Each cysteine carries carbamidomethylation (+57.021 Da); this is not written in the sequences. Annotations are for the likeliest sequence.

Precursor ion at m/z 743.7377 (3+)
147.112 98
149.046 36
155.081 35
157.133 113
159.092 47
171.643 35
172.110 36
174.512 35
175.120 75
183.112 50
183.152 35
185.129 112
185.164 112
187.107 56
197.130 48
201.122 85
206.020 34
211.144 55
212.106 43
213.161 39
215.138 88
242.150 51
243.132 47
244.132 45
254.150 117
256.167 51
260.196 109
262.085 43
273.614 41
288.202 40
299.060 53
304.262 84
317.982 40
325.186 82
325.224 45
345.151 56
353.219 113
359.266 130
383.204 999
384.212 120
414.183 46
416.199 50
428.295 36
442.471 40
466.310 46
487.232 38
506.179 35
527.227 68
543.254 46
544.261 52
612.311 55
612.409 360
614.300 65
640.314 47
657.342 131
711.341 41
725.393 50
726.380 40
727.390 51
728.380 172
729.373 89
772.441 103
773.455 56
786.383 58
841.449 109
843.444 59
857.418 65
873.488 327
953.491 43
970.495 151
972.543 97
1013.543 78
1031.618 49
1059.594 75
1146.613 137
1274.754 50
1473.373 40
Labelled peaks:
ion	m/z
y1	147.112
y2	260.196
y3	359.266
y6	612.409
y7	772.441
y8	873.488
y9	972.543
y10	1059.594
y11	1146.613
b2	185.129
b5	544.261
b6	657.342
b7	728.380
b8	841.449
b9	970.495
b5-NH3	527.227
b6-NH3	640.314
b7-NH3	711.341
b9-NH3	953.491
a2	157.133
internal PGV	254.150
internal ALA	256.167
internal PGVV	353.219
internal CPGV	414.183
internal CALA	416.199
Candidate: ALQCALALEISSVTCPGVVLK
How sure: confident, 99%
Modified residues: only the fixed ones
Formula: C97H169N25O30S2
Bonds covered: 15 of 20
Protein: Spermatogenesis-associated protein 6 (SPATA6, Q9NWH7)
Protein positions: 6-26
Precursor neutral mass: 2228.191 Da
Stretches of unproven order: A1-L2, Q3-A5, P16-V18

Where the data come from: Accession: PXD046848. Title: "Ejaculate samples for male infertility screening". The sample originates from Homo sapiens. Sample details: material: spermatozoa; clinical group: healthy normozoospermic fertile. Proteins were cut into peptides with trypsin. Instrument of acquisition: Q Exactive HF.